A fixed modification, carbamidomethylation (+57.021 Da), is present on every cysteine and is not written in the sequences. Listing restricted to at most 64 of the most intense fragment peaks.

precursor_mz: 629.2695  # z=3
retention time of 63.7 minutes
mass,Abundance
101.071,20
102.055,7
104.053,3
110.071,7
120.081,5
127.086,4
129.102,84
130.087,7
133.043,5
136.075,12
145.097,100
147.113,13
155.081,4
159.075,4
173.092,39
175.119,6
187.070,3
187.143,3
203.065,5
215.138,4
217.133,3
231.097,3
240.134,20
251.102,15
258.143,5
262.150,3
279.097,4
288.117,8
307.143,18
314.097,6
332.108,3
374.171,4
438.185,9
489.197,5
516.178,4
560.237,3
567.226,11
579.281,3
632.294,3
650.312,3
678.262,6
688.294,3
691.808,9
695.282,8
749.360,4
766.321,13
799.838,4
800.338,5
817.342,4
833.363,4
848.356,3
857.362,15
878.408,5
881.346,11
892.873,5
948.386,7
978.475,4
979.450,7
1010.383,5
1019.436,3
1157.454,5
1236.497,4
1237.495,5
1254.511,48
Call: TADSEKPFEDAQEMCK (very high)
Modified residues: only the fixed ones; Chemical formula: C77H120N20O31S2; Theoretical neutral mass: 1884.7870 Da; Mass error: -0.2 ppm; Cleavages seen: 14 of 15; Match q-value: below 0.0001; From protein: Pulmonary surfactant-associated protein D (Sftpd, P50404); Residues: 266-281; Residues whose order the peaks leave open: S4-E5
Peaks accounted for:
- imm Q, 101.071
- imm E, 102.055
- imm M, 104.053
- imm F, 120.081
- y_1-H2O, 129.102
- y_1-NH3, 130.087
- imm C(cam), 133.043
- a_2, 145.097
- y_1, 147.113
- b_2-H2O, 155.081
- int(AD-CO), 159.075
- b_2, 173.092
- int(AD), 187.070
- int(DS), 203.065
- int(EK-H2O), 240.134
- int(EK), 258.143
- b_3, 288.117
- y_2, 307.143
- int(DSE-H2O), 314.097
- int(DSE), 332.108
- int(PFE), 374.171
- y_3, 438.185
- int(PFED), 489.197
- int(PFEDA), 560.237
- y_4, 567.226
- b_6, 632.294
- y_5-NH3, 678.262
- int(PFEDAQ), 688.294
- y_11(2+), 691.808
- y_5, 695.282
- y_6, 766.321
- y_13(2+), 799.838
- y_13(2+) 13C, 800.338
- y_14-H2O(2+), 848.356
- y_14(2+), 857.362
- y_7, 881.346
- y_15(2+), 892.873
- y_8, 1010.383
- y_9, 1157.454
- y_10-H2O, 1236.497
- y_10-NH3, 1237.495
- y_10, 1254.511

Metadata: The biological material was derived from Mus musculus. The sample: genotype: wild type; material: lung; extract: integral membrane fraction (carbonate-extracted); time: adult. The peptides come from proteins digested with trypsin.